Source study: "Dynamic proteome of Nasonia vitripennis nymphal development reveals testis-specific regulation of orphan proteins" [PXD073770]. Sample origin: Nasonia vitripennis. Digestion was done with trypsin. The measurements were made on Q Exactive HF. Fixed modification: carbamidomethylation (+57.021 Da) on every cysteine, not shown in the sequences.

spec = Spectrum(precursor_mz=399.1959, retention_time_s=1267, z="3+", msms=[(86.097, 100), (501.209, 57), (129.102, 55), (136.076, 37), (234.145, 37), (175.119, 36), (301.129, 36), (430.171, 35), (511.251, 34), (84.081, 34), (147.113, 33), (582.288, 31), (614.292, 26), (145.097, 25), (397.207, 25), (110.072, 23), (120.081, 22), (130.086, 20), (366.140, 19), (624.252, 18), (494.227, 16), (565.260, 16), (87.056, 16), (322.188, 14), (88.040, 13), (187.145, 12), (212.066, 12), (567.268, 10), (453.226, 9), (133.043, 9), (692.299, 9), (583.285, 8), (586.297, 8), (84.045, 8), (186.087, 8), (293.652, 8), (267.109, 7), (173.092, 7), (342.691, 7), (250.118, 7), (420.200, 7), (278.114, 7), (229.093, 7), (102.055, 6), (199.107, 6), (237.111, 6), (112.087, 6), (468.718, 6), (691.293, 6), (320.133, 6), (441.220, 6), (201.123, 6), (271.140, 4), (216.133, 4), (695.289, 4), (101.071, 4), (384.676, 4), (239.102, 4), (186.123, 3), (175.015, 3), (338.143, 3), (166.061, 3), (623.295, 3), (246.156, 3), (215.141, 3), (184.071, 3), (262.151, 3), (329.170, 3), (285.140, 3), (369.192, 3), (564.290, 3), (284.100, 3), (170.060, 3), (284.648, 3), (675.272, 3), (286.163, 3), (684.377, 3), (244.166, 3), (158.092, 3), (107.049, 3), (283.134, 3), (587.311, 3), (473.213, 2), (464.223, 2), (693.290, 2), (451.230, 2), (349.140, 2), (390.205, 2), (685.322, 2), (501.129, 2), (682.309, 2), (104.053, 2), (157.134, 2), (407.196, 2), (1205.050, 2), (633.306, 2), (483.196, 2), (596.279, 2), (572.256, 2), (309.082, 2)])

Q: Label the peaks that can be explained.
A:
84.045: imm. E-H2O
84.081: imm. K-NH3
86.097: imm. L/I
87.056: imm. N
102.055: imm. E
110.072: imm. H
129.102: y1-H2O
130.086: y1-NH3
136.076: imm. Y
147.113: y1
158.092: int. AN-CO
186.087: int. AN
199.107: y3++
216.133: y2-H2O
234.145: y2
250.118: int. NY-CO
267.109: int. HE
278.114: int. NY
283.134: y5-NH3++
301.129: b2
320.133: int. HEA-H2O
338.143: int. HEA
397.207: y3
430.171: b3
451.230: int. HEAL
473.213: b8-NH3++
483.196: b4-H2O
494.227: y4-NH3
501.209: b4
511.251: y4
565.260: y5-NH3
582.288: y5
586.297: a5
596.279: b5-H2O
614.292: b5

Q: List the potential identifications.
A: YHEALANYSK - 99%

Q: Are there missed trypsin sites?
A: No missed sites.

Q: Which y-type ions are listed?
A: y1, y2, y3, y4 and y5.